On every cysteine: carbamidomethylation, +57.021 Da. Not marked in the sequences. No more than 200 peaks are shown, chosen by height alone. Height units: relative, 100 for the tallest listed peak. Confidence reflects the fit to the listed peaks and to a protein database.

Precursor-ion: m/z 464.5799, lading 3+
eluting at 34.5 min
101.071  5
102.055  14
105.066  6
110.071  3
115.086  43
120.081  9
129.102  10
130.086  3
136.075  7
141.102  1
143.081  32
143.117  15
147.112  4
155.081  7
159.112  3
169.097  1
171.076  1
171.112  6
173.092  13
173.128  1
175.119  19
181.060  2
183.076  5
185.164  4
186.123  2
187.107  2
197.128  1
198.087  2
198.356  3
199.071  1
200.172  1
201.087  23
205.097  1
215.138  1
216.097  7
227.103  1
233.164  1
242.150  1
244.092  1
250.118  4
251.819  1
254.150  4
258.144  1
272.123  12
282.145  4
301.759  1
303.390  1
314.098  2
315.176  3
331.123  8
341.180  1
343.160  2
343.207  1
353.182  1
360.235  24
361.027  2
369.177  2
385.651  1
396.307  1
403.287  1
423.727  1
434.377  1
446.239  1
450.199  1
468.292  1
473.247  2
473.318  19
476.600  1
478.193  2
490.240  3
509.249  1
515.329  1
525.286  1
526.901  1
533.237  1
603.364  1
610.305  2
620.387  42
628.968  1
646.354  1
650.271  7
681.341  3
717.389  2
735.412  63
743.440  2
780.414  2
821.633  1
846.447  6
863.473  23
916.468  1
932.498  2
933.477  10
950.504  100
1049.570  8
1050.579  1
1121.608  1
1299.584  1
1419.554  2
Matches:
* AAEAVSQDFIGKR | 0.99
Formula: C60H98N18O20; Calculated monoisotopic mass: 1390.7205 Da; Precursor mass error: -1.9 ppm; Matched intensity: 81%; Bonds covered: 10 of 12; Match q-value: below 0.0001; Source protein: Receptor expression-enhancing protein (A0A3Q0KJR0); Neutral mass: 1390.718 Da
Ions assigned: 175.119 is y1; 360.235 is y3; 473.318 is y4; 620.387 is y5; 735.412 is y6; 863.473 is y7; 950.504 is y8; 1049.570 is y9; 525.286 is y9(2+); 143.081 is b2; 272.123 is b3; 343.160 is b4; 343.207 is y3-17; 603.364 is y5-17; 846.447 is y7-17; 423.727 is y7-17(2+); 932.498 is y8-18; 933.477 is y8-17; 115.086 is a2; 143.117 is internal AV-28; 159.112 is internal VS-28; 169.097 is internal VS-18; 171.112 is internal AV; 173.092 is internal AE-28; 183.076 is internal AE-18; 186.123 is internal GK; 187.107 is internal VS; 198.087 is internal SQ-18; 201.087 is internal AE; 216.097 is internal SQ; 244.092 is internal QD; 258.144 is internal AVS; 331.123 is internal SQD; 478.193 is internal SQDF; 101.071 is imm(Q); 102.055 is imm(E); 120.081 is imm(F); 1050.579 is y9 M+1

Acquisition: The sample under study is from Schistosoma mansoni. Sample details: material: esophageal fragment of adult worm; time: adult, 45 days after mouse infection. Digestion: trypsin. Measurements were performed with Q Exactive HF as the instrument.